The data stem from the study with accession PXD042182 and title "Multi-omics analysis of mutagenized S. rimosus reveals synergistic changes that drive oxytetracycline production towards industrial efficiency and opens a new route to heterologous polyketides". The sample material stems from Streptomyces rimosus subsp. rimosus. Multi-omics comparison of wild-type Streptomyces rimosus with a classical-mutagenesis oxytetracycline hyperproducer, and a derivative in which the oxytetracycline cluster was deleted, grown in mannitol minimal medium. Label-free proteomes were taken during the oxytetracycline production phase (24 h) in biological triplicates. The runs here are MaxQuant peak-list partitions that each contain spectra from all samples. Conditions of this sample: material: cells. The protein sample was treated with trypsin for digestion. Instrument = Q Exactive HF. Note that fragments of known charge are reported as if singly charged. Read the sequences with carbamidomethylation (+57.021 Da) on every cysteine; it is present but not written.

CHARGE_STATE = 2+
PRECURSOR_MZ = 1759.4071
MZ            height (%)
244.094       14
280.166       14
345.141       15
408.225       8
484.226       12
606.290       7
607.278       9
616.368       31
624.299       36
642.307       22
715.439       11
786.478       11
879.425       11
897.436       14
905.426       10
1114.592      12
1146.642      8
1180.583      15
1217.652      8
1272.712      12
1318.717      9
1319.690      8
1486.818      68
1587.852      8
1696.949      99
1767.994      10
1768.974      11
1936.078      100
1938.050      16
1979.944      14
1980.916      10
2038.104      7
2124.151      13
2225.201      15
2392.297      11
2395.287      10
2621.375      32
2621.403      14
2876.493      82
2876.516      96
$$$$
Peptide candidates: {"NETPTVPGTPMPATSTPAAPLPATATSTAAVGLLADK": "90%"}
PTMs: none
Formula: C153H253N39O53S
Monoisotopic mass: 3516.8022 Da
Precursor mass error: -0.7 ppm
Matched intensity: 70%
Cleavages seen: 16 of 36
From protein: 2,5-dichloro-2,5-cyclohexadiene-1,4-diol dehydrogenase (linC3, A0ABY3Z486)
Position in protein: 2-38
Protein's organism: Streptomyces rimosus
Peaks accounted for:
ion	m/z
b2	244.09
b3	345.14
int PGTPM	484.23
y6	616.37
b6-H2O	624.30
b6	642.31
y7	715.44
y8	786.48
b9-H2O	879.43
b9	897.44
y12	1146.64
y13	1217.65
y14	1318.72
y16	1486.82
y18	1696.95
y19	1767.99
y21	1936.08
y23	2124.15
y24	2225.20
y28	2621.38
y31	2876.52